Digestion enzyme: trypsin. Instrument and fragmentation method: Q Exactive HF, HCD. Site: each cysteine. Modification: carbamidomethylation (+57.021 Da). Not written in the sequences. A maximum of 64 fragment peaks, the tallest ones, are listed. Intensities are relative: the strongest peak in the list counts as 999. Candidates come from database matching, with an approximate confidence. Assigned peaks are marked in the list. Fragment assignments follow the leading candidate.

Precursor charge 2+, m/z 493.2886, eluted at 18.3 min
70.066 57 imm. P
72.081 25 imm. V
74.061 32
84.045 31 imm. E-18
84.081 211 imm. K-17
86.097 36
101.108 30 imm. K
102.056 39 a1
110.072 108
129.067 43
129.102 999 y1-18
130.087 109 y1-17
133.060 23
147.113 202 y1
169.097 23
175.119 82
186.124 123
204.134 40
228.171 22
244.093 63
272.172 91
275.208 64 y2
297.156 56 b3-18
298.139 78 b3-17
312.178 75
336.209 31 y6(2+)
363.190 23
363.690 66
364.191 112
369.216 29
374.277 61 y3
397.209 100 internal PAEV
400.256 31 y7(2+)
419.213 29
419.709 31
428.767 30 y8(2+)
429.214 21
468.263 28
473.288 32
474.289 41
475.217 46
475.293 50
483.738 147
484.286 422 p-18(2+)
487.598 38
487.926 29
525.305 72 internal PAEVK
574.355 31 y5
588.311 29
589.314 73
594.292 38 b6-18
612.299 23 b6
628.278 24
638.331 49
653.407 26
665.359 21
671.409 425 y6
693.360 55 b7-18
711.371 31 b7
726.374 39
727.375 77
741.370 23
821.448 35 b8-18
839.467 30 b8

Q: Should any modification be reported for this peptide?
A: No modification to report.

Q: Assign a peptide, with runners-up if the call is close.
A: EGKPAEVKK
Probability correct: 0.99

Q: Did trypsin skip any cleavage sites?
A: The sequence shows 1: after K8.

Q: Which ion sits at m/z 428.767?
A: The peak at m/z 428.767 comes from y8(2+), that is, the last 8 residues (GKPAEVKK), charge 2+.

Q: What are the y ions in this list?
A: y1, y2, y3, y5, y6, y7 and y8.

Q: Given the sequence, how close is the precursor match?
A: m/z (calc) = 493.2875; error = +2.3 ppm.